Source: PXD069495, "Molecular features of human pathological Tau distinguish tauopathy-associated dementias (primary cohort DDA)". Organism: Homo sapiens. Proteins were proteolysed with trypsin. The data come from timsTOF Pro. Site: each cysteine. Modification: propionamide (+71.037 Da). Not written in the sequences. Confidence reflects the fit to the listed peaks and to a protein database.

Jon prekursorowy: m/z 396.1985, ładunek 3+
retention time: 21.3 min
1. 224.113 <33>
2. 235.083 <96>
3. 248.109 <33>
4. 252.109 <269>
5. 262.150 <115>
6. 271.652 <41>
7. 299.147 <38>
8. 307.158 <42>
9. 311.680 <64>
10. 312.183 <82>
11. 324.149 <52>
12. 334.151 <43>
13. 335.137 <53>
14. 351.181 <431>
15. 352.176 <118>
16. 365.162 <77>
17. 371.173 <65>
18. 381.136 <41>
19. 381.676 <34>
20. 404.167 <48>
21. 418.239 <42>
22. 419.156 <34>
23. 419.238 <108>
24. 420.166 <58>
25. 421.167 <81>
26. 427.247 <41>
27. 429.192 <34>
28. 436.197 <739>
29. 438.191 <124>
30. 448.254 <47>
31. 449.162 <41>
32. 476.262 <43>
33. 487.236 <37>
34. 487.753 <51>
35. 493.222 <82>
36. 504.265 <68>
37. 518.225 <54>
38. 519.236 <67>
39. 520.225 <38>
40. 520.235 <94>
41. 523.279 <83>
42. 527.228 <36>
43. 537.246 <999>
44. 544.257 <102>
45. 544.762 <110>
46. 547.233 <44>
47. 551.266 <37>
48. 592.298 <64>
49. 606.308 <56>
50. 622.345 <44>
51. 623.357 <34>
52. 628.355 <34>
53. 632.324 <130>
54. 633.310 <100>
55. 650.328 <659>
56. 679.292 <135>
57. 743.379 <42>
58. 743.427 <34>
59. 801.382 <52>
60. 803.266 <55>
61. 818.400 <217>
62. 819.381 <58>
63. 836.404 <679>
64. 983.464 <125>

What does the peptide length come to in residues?
It has 9 residues.

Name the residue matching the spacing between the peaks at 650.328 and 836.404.
A residue mass of 186.079, that of tryptophan (W), matches the observed gap of 186.076.

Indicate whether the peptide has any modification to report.
Negative.

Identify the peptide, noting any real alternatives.
VNHWLTCSR
Match confidence: 0.99
Other candidates: none

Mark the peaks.
262.150 y2, 436.197 y3, 650.328 y5, 836.404 y6, 487.236 y7^2, 544.257 y8^2, 351.181 b3, 519.236 y4-H2O, 818.400 y6-H2O, 819.381 y6-NH3, 334.151 b3-NH3, 520.235 b4-NH3, 632.324 b5-H2O, 633.310 b5-NH3, 224.113 int NH-CO, 252.109 int NH, 544.762 y8^2 13C